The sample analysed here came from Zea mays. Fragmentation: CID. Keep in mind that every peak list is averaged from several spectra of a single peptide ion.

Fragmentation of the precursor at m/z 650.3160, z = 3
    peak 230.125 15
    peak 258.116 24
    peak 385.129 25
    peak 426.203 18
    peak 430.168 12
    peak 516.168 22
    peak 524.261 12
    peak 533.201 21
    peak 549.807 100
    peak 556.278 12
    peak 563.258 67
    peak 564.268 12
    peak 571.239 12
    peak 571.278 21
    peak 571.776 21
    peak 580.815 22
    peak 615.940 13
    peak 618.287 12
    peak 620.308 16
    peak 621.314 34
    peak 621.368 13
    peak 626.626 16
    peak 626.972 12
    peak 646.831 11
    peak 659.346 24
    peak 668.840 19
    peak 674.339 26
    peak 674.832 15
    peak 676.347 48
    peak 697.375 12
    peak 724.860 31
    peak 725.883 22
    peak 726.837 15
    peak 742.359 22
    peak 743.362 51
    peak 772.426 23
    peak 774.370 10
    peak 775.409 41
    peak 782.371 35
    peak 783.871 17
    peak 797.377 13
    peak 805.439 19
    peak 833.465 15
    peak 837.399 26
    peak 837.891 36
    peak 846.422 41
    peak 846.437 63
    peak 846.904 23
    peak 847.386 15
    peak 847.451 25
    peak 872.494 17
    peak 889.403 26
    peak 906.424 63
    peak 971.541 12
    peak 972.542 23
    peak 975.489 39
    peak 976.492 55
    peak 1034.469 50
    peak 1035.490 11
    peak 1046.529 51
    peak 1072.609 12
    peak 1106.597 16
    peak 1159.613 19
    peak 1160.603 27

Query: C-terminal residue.
Histidine, H.

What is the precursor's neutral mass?
1947.926 Da = 3 × (m/z − 1.00728).

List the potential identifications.
AWQDTGMLAEAVLHAQAH
Probability: 99%
Alternative assignments: none close

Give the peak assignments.
y5 (563.258), y8 (846.437), y10 (1046.529), y6 (676.347), y16²⁺ (846.422), y7 (775.409), y9 (975.489), y16-NH3²⁺ (837.891), y15²⁺ (782.371), y14²⁺ (724.860), y13²⁺ (674.339), y16-H2O²⁺ (837.399), y8 M+1 (847.451), b2 (258.116), y11 (1159.613), y4 (426.203), y17³⁺ (626.626), y13²⁺ M+1 (674.832), a2 (230.125), y5 M+1 (564.268), int(WQD) (430.168)